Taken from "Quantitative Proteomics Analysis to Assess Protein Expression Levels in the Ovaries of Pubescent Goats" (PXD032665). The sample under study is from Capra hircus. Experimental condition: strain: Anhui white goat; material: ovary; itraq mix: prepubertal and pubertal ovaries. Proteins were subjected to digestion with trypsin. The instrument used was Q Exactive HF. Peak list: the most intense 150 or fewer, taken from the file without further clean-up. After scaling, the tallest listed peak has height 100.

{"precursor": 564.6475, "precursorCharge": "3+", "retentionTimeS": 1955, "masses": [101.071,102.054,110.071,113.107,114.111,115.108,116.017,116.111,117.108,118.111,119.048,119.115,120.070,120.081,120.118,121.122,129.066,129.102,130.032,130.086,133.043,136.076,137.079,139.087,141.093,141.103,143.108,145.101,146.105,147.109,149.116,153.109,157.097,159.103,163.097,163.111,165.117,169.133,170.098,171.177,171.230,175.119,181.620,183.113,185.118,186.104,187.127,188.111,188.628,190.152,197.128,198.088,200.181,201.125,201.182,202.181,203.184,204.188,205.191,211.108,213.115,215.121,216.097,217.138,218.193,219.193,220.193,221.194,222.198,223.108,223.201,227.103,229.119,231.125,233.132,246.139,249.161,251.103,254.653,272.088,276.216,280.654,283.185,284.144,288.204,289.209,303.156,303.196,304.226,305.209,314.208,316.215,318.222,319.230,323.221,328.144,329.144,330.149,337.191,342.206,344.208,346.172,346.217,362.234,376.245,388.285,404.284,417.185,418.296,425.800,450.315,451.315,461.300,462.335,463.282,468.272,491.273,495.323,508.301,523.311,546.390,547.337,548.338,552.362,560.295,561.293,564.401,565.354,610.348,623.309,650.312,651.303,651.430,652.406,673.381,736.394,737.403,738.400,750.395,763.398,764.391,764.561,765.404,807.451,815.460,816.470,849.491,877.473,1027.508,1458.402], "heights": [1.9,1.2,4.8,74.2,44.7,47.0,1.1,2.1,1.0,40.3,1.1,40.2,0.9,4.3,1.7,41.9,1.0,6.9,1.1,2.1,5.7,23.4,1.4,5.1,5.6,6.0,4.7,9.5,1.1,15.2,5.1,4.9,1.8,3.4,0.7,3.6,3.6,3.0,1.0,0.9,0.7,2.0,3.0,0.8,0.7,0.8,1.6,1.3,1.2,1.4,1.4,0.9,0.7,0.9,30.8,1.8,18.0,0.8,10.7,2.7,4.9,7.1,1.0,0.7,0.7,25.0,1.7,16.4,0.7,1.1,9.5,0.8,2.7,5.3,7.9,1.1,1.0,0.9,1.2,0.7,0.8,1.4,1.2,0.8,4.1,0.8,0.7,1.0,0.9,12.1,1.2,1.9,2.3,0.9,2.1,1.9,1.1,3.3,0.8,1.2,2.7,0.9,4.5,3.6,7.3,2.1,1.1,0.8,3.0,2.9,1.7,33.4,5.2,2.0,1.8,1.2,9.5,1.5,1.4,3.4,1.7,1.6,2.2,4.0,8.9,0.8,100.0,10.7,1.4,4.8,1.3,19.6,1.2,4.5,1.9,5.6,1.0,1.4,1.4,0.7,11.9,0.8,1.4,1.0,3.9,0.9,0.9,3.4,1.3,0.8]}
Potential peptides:
1) (+304.21)-GEC(+57.02)IIYSNK(+304.21) 99%
Modifications: an iTRAQ 8-plex tag on the N-terminus, carbamidomethylation on C3 and an iTRAQ 8-plex tag on K9
Molecular formula: C60[13C]14H122N18[15N]2O22S
Calculated monoisotopic mass: 1690.9174 Da
Share of listed intensity explained: 47%
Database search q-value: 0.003
Organism: Capra hircus
Peak assignments:
451.32 y1
283.19 y2^2
652.41 y3
815.46 y4
362.23 b1
491.27 b2
651.30 b3
764.39 b4
877.47 b5
548.34 y2-NH3
463.28 a2
623.31 a3
736.39 a4
102.05 Imm-E
133.04 Imm-C(cam)
136.08 Imm-Y
113.11 tag reporter
114.11 tag reporter
115.11 tag reporter
116.11 tag reporter
117.11 tag reporter
118.11 tag reporter
119.12 tag reporter
120.12 tag reporter
121.12 tag reporter
137.08 Imm-Y+i
737.40 a4+i
816.47 y4+i